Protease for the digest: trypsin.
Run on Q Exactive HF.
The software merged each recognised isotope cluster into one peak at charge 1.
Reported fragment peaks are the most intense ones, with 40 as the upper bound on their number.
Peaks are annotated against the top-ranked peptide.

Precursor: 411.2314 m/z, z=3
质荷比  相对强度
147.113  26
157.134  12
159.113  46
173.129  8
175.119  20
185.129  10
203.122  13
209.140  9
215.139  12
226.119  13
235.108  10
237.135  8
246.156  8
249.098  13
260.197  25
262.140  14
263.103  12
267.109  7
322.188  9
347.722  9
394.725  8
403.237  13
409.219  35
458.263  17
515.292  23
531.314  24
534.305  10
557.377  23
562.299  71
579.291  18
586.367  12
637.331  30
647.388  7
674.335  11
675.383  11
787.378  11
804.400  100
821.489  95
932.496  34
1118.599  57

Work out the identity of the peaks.
y7 at 804.400; y10 at 1118.599; y8 at 932.496; y1 at 147.113; y5 at 579.291; y7-NH3 at 787.378; a2 at 173.129

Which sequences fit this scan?
ISVKPQNGFNK [0.99]